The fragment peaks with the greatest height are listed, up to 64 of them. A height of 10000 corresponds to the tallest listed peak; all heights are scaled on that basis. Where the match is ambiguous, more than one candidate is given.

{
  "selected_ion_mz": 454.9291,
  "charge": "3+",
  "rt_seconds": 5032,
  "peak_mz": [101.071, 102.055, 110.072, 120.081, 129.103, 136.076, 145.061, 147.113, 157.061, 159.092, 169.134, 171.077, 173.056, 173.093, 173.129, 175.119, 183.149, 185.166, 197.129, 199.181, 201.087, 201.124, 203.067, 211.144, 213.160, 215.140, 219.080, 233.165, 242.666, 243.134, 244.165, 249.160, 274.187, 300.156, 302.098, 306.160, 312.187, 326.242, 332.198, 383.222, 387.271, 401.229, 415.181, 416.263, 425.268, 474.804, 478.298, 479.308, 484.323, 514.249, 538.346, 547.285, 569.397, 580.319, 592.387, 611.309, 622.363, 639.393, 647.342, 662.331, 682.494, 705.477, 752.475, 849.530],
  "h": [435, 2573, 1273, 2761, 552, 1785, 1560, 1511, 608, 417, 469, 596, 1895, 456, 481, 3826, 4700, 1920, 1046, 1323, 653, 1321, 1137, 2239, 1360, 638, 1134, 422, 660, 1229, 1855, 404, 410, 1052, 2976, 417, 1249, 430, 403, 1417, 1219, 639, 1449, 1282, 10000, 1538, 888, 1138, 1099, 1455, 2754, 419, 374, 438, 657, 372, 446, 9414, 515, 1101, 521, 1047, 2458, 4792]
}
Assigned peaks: 175.119: y1 | 538.346: y4 | 639.393: y5 | 752.475: y6 | 849.530: y7 | 474.804: y8^2+ | 173.056: b2 | 302.098: b3 | 415.181: b4 | 514.249: b5 | 611.309: b6 | 622.363: y5-NH3 | 416.263: y7-H2O^2+ | 145.061: a2 | 169.134: int VP-CO | 183.149: int PI-CO | 185.166: int IV-CO | 197.129: int VP | 211.144: int PI | 213.160: int IV | 215.140: int IT | 243.134: int EI | 300.156: int GEI | 102.055: immonium E | 110.072: immonium H
Ranked matches:
#1 DGEIVPITLLHR	0.99
Formula: C61H103N17O18
Calculated monoisotopic mass: 1361.7667 Da
Precursor mass error: -0.9 ppm
Intensity explained: 56%
Bond coverage: 8 of 11
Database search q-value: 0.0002
Protein: S9 family peptidase (F7D13_04190, A0ABX6EF02)
Location: 453-464
Residues the ladder does not order: D1-G2, L9-H11

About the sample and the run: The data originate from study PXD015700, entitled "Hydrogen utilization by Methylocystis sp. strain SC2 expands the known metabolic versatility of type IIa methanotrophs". Biological source: Methylocystis hydrogenophila. The study tests whether the type IIa methanotroph Methylocystis sp. strain SC2 can use hydrogen together with methane to raise biomass and protein yield. Cultures were grown at different CH4/O2 ratios with or without added H2, and their proteomes were compared by label-free proteomics. Experimental condition: strain: SC2; material: cells. Cleavage enzyme: trypsin. The mass spectrometer was Q Exactive.